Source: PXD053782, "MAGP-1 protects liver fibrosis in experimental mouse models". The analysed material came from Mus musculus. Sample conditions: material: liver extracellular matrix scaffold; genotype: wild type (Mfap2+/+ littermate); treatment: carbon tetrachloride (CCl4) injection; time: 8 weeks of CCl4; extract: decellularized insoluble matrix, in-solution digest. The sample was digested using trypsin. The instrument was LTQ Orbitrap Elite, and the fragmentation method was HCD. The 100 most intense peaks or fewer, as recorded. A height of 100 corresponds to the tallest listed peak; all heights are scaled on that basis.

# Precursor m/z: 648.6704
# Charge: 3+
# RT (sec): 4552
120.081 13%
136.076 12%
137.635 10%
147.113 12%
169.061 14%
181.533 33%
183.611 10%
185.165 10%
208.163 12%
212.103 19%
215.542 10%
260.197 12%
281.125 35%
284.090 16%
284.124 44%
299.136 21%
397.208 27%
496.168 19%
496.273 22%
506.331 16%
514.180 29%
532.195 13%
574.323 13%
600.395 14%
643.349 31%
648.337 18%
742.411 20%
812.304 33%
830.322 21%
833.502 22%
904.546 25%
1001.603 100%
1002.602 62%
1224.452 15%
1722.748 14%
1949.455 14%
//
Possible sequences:
- EGDETPNSIPADIVFVIK (0.90)
PTMs: none; Molecular formula: C87H138N20O30; Bond coverage: 8 of 17; Source protein: DnaJ homolog subfamily B member 4 (Dnajb4, Q9D832); Position in protein: 219-236
Annotation: F immonium = 120.081 | y1 = 147.113 | b2-H2O = 169.061 | internal PN = 212.103 | y2 = 260.197 | internal PNS-H2O = 281.125 | b3-H2O = 284.090 | internal PAD = 284.124 | internal PNS = 299.136 | internal IPAD = 397.208 | internal PADIV = 496.273 | y4 = 506.331 | b5-H2O = 514.180 | b5 = 532.195 | internal PADIVF = 643.349 | b8-H2O = 812.304 | b8 = 830.322 | y7 = 833.502 | y8 = 904.546 | y9 = 1001.603 | y9+i = 1002.602